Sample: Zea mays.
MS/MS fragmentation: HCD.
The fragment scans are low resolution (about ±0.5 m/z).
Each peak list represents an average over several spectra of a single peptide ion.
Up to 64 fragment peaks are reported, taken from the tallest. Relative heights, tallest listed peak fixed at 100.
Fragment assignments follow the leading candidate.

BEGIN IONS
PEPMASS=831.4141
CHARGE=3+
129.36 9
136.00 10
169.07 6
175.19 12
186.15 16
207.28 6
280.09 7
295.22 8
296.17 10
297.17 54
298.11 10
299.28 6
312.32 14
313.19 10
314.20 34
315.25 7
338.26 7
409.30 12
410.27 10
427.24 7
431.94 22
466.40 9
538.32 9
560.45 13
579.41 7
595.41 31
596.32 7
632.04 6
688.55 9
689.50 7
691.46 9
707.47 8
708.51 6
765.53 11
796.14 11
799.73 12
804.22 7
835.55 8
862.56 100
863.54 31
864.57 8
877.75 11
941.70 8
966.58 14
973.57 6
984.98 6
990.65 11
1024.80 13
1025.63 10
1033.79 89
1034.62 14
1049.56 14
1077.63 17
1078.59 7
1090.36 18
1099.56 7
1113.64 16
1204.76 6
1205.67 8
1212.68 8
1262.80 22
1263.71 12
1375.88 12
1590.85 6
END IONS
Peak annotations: y8 at 862.56, y20++ at 1033.79, b3-NH3 at 297.17, b3 at 314.20, y5 at 595.41, y8 13C at 863.54, y12 at 1262.80, y8++ at 431.94, y21++ at 1090.36, y10 at 1077.63, b2 at 186.15, y2 at 312.32, y20-H2O++ at 1024.80, y1 at 175.19, y13 at 1375.88, b4-H2O at 409.30, y12 13C at 1263.71, y17++ at 877.75, y7 at 765.53, y9 at 990.65, y16++ at 796.14, b3-H2O at 296.17, y4 at 538.32, y6-NH3 at 691.46, y13++ at 688.55, y11 at 1205.67, b12-H2O at 1212.68, y2-NH3 at 295.22, y5 13C at 596.32, y10 13C at 1078.59, b4 at 427.24, b11-H2O at 1099.56, y19++ at 984.98, b2-NH3 at 169.07, y12++ at 632.04, y16 at 1590.85, y9-NH3 at 973.57
Proposed peptide: QGQLPSQYGSALGQSQPGLGPEHR
Match confidence: 0.99
Close rivals: nothing close
Calculated mass: 2491.2204 Da
Backbone bonds with an ion: 17 of 23